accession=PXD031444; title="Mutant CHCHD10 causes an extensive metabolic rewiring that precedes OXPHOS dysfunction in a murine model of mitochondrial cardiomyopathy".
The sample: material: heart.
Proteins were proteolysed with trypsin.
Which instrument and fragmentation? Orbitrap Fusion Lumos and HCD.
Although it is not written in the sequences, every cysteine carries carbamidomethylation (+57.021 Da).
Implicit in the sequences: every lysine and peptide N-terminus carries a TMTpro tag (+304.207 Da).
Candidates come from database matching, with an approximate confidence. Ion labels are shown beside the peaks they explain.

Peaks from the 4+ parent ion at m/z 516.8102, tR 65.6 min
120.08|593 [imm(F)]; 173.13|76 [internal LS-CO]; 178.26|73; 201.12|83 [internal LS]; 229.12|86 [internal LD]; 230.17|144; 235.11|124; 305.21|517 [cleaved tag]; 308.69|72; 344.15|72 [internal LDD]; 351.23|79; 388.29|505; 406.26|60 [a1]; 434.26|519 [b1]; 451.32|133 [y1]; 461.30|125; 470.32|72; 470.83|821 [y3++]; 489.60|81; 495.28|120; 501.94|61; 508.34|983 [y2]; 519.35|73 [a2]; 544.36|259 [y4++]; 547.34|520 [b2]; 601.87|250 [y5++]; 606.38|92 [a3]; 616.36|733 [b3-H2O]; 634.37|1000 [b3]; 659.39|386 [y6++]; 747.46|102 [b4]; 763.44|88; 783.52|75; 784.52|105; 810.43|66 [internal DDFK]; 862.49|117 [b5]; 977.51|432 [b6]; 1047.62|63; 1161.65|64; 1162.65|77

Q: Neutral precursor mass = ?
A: 2063.212 Da, the result of (m/z minus 1.00728) times 4.

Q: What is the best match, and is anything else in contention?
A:
#1 ELSLDDFKGK [99%]